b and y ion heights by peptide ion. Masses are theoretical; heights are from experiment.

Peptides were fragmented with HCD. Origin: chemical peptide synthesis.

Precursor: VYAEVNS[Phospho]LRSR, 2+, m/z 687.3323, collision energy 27
175.119 30 y1
262.151 32 y2
263.139 100 b2
334.176 49 b3
418.252 24 y3
463.219 77 b4
531.336 49 y4
556.266 81 y9^2
556.760 28 b9^2
562.287 35 b5
637.798 73 y10^2
698.335 37 y5
812.377 57 y6
911.446 39 y7
1040.488 36 y8
1111.526 69 y9
1112.514 25 b9

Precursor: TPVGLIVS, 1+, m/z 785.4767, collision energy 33
199.108 13 b2
298.176 13 b3
355.198 51 b4
468.282 100 b5
581.366 56 b6
680.434 12 b7

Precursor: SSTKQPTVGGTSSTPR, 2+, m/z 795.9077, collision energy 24
272.172 3 y2
373.219 2 y3
404.214 16 b4
460.251 2 y4
532.273 50 b5
594.304 5 y12^2
629.325 3 b6
658.352 6 y13^2
705.353 3 y7
708.876 9 y14^2
730.373 2 b7
762.374 17 y8
829.441 6 b8
861.442 4 y9
886.463 2 b9
962.490 2 y10
1059.543 100 y11
1187.601 22 y12
1319.644 2 b14

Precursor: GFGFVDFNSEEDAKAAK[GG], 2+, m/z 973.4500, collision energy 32
205.097 70 b2
261.156 85 y1
262.119 100 b3
332.193 48 y2
403.230 28 y3
409.187 35 b4
508.255 14 b5
531.325 44 y4
602.362 52 y5
623.282 11 b6
717.389 31 y6
770.351 13 b7
846.432 38 y7
975.474 20 y8
1062.506 51 y9
1176.549 49 y10
1323.618 38 y11
1438.645 71 y12
1537.713 23 y13

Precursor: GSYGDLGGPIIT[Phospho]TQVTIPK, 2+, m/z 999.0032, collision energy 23
244.166 100 y2
357.250 14 y3
458.297 17 y4
480.173 9 b5
557.366 6 y5
593.257 21 b6
650.278 12 b7
707.299 14 b8
759.421 11 y14^2
845.445 8 y16^2
917.436 13 b10
926.976 13 y17^2
967.486 27 y8
1030.520 16 b11
1080.570 11 y9
1290.707 23 y11
1347.728 18 y12
1404.750 28 y13
1753.841 13 b17

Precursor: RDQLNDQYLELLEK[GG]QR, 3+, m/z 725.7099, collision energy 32
175.119 14 y1
272.135 4 b2
303.178 11 y2
314.164 2 b5^2
337.683 2 y4^2
371.678 15 b6^2
394.225 7 y5^2
400.194 12 b3
435.707 9 b7^2
450.767 4 y6^2
513.278 18 b4
515.288 4 y7^2
517.239 21 b8^2
545.315 36 y3
573.781 8 b9^2
627.321 19 b5
638.302 6 b10^2
674.358 82 y4
742.348 46 b6
787.442 85 y5
870.406 100 b7
900.526 61 y6
1029.569 75 y7
1033.470 73 b8
1142.653 32 y8
1146.554 15 b9
1275.596 34 b10
1305.716 7 y9
1388.680 11 b11

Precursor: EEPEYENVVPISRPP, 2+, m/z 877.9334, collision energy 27
213.123 5 y2
259.092 4 b2
369.224 4 y3
456.257 8 y4
485.188 2 b4
569.341 2 y5
648.251 4 b5
666.393 100 y6
748.891 40 y13^2
765.462 34 y7
777.294 4 b6
864.530 7 y8
891.337 1 b7
978.573 14 y9
990.405 8 b8
1089.474 10 b9
1107.616 13 y10
1270.679 8 y11
1496.774 3 y13
1542.743 2 b13